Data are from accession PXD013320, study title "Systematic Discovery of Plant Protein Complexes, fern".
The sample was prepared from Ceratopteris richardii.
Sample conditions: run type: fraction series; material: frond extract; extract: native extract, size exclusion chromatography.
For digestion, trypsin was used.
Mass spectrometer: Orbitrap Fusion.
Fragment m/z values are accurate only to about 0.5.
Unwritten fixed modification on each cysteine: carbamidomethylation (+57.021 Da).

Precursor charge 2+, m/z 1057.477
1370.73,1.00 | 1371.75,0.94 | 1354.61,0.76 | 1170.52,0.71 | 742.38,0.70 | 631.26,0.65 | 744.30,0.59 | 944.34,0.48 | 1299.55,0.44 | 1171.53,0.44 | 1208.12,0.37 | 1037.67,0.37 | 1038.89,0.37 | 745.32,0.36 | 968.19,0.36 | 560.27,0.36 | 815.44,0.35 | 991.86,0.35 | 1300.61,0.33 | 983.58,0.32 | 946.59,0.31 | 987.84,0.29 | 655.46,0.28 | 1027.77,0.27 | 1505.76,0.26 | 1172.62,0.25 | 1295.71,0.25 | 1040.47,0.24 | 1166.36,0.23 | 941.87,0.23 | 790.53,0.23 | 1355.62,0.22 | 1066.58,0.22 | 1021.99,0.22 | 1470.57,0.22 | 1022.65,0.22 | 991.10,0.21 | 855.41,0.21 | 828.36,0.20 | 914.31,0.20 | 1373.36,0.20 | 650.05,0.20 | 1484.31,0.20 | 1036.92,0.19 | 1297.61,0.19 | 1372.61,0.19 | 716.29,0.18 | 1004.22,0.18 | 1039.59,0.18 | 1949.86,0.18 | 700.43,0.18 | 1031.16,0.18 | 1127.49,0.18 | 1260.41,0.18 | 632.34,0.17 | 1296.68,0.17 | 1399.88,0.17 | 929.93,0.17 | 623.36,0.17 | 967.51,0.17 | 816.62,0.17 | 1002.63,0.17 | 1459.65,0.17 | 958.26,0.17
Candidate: (-17.03)-QAFDDAIAELDSLSEESYK (prob. 99%)
Modifications: cyclisation to pyroglutamate on the N-terminus
Calculated mass: 2112.9375 Da
Intensity explained: 51%
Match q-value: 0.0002
Protein match: 14-3-3 domain-containing protein (KP509_22G004100, A0A8T2S5G4)
Location: 200-218
Taxon: Ceratopteris richardii
Matched peaks:
1370.73,y12
1371.75,y12 iso1
1354.61,b13-H2O
1170.52,y10
742.38,y6
631.26,b6
744.30,b7
944.34,b9
1299.55,y11
1171.53,y10 iso1
745.32,b7 iso1
560.27,b5
815.44,b8
1300.61,y11 iso1
655.46,y5
1040.47,b10-NH3 or y9-NH3
855.41,y7
716.29,a7
1039.59,b10-H2O or y9-H2O
1949.86,b18-H2O
632.34,b6 iso1
816.62,b8 iso1
1459.65,b14